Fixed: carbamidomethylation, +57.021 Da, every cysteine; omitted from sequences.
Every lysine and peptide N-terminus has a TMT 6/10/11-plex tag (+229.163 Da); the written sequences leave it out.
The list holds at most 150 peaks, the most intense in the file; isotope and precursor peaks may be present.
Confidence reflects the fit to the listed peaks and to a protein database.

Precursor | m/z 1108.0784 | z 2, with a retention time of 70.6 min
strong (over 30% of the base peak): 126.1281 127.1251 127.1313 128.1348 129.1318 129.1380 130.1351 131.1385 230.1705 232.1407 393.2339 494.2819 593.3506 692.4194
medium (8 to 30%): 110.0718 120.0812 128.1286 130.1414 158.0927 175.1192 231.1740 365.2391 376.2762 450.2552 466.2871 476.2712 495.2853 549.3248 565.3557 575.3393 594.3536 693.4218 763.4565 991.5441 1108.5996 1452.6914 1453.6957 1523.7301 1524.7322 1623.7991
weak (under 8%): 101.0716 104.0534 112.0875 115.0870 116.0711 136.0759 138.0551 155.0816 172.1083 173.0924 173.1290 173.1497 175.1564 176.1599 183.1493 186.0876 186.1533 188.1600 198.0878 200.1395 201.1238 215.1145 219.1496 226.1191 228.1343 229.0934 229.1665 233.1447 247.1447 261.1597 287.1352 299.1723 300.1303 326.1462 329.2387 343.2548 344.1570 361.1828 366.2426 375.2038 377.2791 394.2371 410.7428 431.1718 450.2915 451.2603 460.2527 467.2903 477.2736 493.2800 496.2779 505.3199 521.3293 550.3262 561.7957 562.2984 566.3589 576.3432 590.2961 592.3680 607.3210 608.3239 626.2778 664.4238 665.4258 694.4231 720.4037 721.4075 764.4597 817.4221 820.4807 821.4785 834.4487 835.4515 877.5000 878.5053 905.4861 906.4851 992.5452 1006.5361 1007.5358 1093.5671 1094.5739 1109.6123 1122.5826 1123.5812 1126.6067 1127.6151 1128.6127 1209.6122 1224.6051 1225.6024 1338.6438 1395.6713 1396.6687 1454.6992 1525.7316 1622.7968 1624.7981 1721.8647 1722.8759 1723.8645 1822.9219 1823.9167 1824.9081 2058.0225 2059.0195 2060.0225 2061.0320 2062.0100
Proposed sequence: YTVVAGGNMSTANLFVEGR 0.99
Elemental formula: C94[13C]4H156N25[15N]O30S
Calculated monoisotopic mass: 2214.1306 Da
Bond coverage: 18 of 18
From protein: Titin (Ttn, A2ASS6)
Protein's organism: Mus musculus
Residues the ladder does not order: none
Peak annotations: 230.1705 (tag ion); 494.2819 (b2); 129.1318 (tag reporter); 128.1348 (tag reporter); 593.3506 (b3); 127.1251 (tag reporter); 393.2339 (b1); 131.1385 (tag reporter); 129.1380 (tag reporter); 126.1281 (tag reporter); 692.4194 (b4); 232.1407 (y2); 130.1351 (tag reporter); 127.1313 (tag reporter); 130.1414 (tag reporter); 128.1286 (tag reporter); 365.2391 (a1); 565.3557 (a3); 763.4565 (b5); 175.1192 (y1); 594.3536 (b3 13C); 495.2853 (b2 13C); 466.2871 (a2); 693.4218 (b4 13C); 1523.7301 (y15); 1524.7322 (y15 13C); 991.5441 (b8); 575.3393 (b3-H2O); 1452.6914 (y14); 476.2712 (b2-H2O); 1453.6957 (y14 13C); 1623.7991 (y16 13C); 158.0927 (y1-NH3); 120.0812 (F immonium); 231.1740 (tag ion 13C); 394.2371 (b1 13C); 361.1828 (y3); 1622.7968 (y16); 566.3589 (a3 13C); 664.4238 (a4); 607.3210 (y5); 992.5452 (b8 13C); 136.0759 (Y immonium); 764.4597 (b5 13C); 460.2527 (y4); 817.4221 (y7-NH3); 877.5000 (b7); 1525.7316 (y15 13C2); 1093.5671 (y10); 112.0875 (R-NH3 immonium); 201.1238 (internal TV); 720.4037 (y6); 820.4807 (b6); 1624.7981 (y16 13C2); 215.1145 (y2-NH3); 905.4861 (y8); 1823.9167 (y18 13C); 1122.5826 (b9); 1454.6992 (y14 13C2); 366.2426 (a1 13C); 1094.5739 (y10 13C); 576.3432 (b3-H2O 13C); 1395.6713 (y13); 1006.5361 (y9); 467.2903 (a2 13C); 834.4487 (y7); 219.1496 (internal FV-CO); 1722.8759 (y17 13C); 228.1343 (internal NL); 1224.6051 (y11); 375.2038 (internal NLF); 1822.9219 (y18); 229.0934 (internal GGN); 104.0534 (M immonium); 1721.8647 (y17); 186.0876 (internal AN); 173.0924 (internal TA); 299.1723 (internal ANL); 1396.6687 (y13 13C); 173.1290 (internal TV-CO); 155.0816 (internal TA-H2O); 247.1447 (internal FV); 477.2736 (b2-H2O 13C); 261.1597 (internal LF); 906.4851 (y8 13C); 665.4258 (a4 13C); 878.5053 (b7 13C); 233.1447 (y2 13C); 835.4515 (y7 13C); 694.4231 (b4 13C2); 1338.6438 (y12); 1123.5812 (b9 13C); 608.3239 (y5 13C); 287.1352 (internal TAN); 1007.5358 (y9 13C); 590.2961 (y5-NH3); 1723.8645 (y17 13C2); 200.1395 (internal NL-CO); 300.1303 (internal AGGN); 344.1570 (y3-NH3); 821.4785 (b6 13C); 1209.6122 (b10); 1225.6024 (y11 13C); 1824.9081 (y18 13C2); 721.4075 (y6 13C)

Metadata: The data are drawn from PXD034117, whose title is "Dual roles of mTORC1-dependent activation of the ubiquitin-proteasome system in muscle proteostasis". The sample under study is from Mus musculus. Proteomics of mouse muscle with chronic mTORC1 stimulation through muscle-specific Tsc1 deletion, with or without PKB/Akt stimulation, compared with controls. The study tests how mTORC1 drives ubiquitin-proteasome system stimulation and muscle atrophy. Experimental condition: material: skeletal muscle. The sample was digested using trypsin. Spectra were acquired on Q Exactive HF.